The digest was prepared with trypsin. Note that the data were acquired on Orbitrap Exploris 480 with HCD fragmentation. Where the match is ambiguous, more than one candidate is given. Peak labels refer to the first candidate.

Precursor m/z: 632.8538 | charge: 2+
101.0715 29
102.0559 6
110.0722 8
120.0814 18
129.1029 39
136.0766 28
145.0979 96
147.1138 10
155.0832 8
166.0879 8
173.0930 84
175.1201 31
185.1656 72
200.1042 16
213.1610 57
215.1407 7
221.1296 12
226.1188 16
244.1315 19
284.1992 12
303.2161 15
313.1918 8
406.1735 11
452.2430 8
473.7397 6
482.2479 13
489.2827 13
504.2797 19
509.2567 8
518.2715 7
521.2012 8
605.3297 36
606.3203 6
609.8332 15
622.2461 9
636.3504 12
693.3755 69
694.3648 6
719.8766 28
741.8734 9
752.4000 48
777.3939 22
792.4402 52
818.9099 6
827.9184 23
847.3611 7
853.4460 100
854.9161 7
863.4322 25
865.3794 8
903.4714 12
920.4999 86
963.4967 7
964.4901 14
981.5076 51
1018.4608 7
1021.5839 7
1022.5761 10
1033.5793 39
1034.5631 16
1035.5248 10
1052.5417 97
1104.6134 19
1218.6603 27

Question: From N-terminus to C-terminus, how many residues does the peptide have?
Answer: The peptide has 11 residues.

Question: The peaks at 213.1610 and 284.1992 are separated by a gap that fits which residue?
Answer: That is a gap of 71.0382, so it matches alanine (A) (residue mass 71.0371).

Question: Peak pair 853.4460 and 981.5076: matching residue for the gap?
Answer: Gap of 128.0616 observed, consistent with residue mass 128.0586 for glutamine (Q).

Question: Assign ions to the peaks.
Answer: 101.0715 is Imm-Q; 102.0559 is Imm-E; 120.0814 is Imm-F; 175.1201 is y1; 185.1656 is a2; 213.1610 is b2; 284.1992 is b3; 313.1918 is internal-LAQ; 482.2479 is y8-H2O^2; 504.2797 is y4; 605.3297 is y5; 752.4000 is y6; 853.4460 is y7; 963.4967 is y8-H2O; 981.5076 is y8; 1035.5248 is y9-NH3; 1052.5417 is y9

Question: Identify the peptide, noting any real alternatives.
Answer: VLAQTFTSLER (confidence 99%)
Looks chimeric with: TAATDGYNAIQVGFGEKR (3+), giving 173.0930 is b2; 244.1315 is b3; 303.2161 is y2; 489.2827 is y4; 636.3504 is y5; 693.3755 is y6; 792.4402 is y7; 865.3794 is b9; 920.4999 is y8; 1033.5793 is y9; 1218.6603 is y11